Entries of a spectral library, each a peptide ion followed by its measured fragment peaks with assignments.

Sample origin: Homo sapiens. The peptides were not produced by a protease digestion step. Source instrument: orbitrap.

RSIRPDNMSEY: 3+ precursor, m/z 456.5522
101.071:6 102.056:8[Imm-E] 104.053:9[Imm-M]
110.072:11 119.050:8 120.081:6
123.044:7 129.103:14 130.050:2
132.081:5 136.076:100[Imm-Y] 147.044:6
157.109:2 159.092:12 165.055:55
170.060:6 171.077:1 173.129:2
182.082:68[y1] 186.089:1 189.088:2[int. SE-CO]
193.097:1 199.072:3[int. SE-H2O] 204.050:1
217.082:3[int. SE] 223.167:2 247.108:7
259.122:2 269.114:2 293.114:10[y2-H2O]
301.130:1 304.372:1 327.132:2[int. PDN]
354.697:2[b6-NH3²⁺] 357.226:1[b3] 369.263:2
442.263:2 496.302:3[b4-NH3] 513.330:1[b4]
514.259:2 522.214:1 564.786:2
578.787:1 584.780:3[b10-H2O²⁺] 595.218:1
685.271:1 708.387:2[b6-NH3] 723.344:1
725.407:31[b6] 784.393:4 822.454:4
839.455:22[b7] 942.497:17[a8] 950.392:3
970.488:8[b8] 1007.412:6 1012.509:4
1029.528:18[a9] 1039.513:18[b9-H2O] 1057.526:21[b9]
1140.554:7 1158.570:53[a10] 1186.563:36[b10]
1368.607:11
Est. probability: 0.99

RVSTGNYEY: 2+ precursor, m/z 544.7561
84.043:13[Imm-E-H2O] 84.082:21 86.097:14
87.056:3[Imm-N] 91.055:1 101.072:2
102.056:28[Imm-E] 110.072:13 112.087:2[Imm-R-NH3]
119.050:3 120.081:4 129.103:29
130.051:1 136.076:100[Imm-Y] 147.045:2
147.077:2 165.055:30 182.082:56[y1]
228.182:2[a2] 233.093:2 235.120:2
243.135:1 247.108:10 256.178:4[b2]
265.119:3 276.089:1 290.115:3
293.114:29[y2-H2O] 310.177:5 341.268:2
343.210:3[b3] 369.262:12 444.258:5[b4]
457.782:1 458.283:7 463.772:1
501.280:9[b5] 587.327:6[a6] 598.303:2
615.322:65[b6] 649.414:3 677.413:4
733.361:1 736.450:3 750.387:38[a7]
761.362:2[b7-NH3] 778.385:35[b7] 862.413:5
879.435:27[a8] 890.394:4 907.429:37[b8]
1065.432:9
Est. probability: 0.99

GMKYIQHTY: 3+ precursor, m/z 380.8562
84.044:8[Imm-Q-NH3] 84.082:53[Imm-K-NH3] 86.097:58[Imm-L/I]
96.045:3 101.072:5[Imm-Q] 101.108:2[Imm-K]
102.056:2 104.054:12[Imm-M] 110.072:31[Imm-H]
113.071:100 119.050:2 120.081:3
129.103:89 132.102:2 136.076:53[Imm-Y]
141.066:2 161.075:27[a2] 165.055:8
182.082:16[y1] 189.070:4[b2] 218.439:5
220.119:4 221.104:7[int. HT-H2O] 239.114:9[int. HT]
247.144:7 248.115:9 249.098:24
249.160:4 257.126:2 265.119:2[y2-H2O]
266.125:11[int. QH] 283.129:11[y2] 292.165:4[int. KY]
317.165:3[b3] 349.162:3[int. QHT-H2O] 350.146:14
367.174:3[int. QHT] 377.257:7 379.210:3[int. IQH]
402.178:14[y3-H2O] 420.191:13[y3] 452.234:3[a4]
462.213:6[b4-H2O] 480.229:21[b4] 512.226:5
513.211:16 514.286:2 516.286:2
519.281:7 530.237:12[y4-H2O] 531.223:12[y4-NH3]
542.274:3[y8²⁺] 547.303:4 548.245:6[y4]
565.319:7[a5] 593.317:1[b5] 643.321:9[y5-H2O]
661.333:6[y5] 670.369:4 806.383:5[y6-H2O]
807.376:4[y6-NH3] 824.394:8[y6] 952.488:3[y7]
1140.554:23[precursor]
Est. probability: 0.99

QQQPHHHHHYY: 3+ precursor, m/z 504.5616
110.064:26 111.075:4 119.050:4
128.082:3 129.066:16 134.060:3
136.076:100[Imm-Y] 146.093:4 167.056:2
180.066:6 182.082:8[y1] 195.077:3
207.125:4[int. PH-CO] 212.103:6 223.071:2
235.120:16[int. PH] 239.115:9[b2-H2O] 240.098:24[b2-NH3]
247.130:11[int. HH-CO] 257.125:6[b2] 258.099:6
273.135:7[int. HY-CO] 275.125:24[int. HH] 301.130:10[int. HY]
319.142:3 329.101:5 331.114:5
345.144:16[y2] 351.132:3 367.173:9[b3-H2O]
368.157:7[b3-NH3] 372.178:2[int. PHH] 394.173:12
400.985:2 412.185:6[int. HHH] 418.995:5
438.198:3 482.203:14[y3] 549.243:4[int. HHHH]
553.255:4 601.283:8[b5-H2O] 602.276:7[b5-NH3]
619.265:13[y4] 646.300:4[int. PHHHH] 711.329:2
712.323:2 738.344:4[b6-H2O] 739.328:4[b6-NH3]
756.328:10[y5] 783.361:4[int. PHHHHH] 829.492:4
875.398:9[b7-H2O] 893.387:14[y6] 984.466:7
996.420:2 1012.456:12[b8-H2O] 1014.440:2
1030.438:5[y7] 1109.489:2 1121.515:8
1127.494:8[y8] 1149.514:11[b9-H2O] 1238.527:5[y9-NH3]
1511.669:20[precursor]
Est. probability: 0.99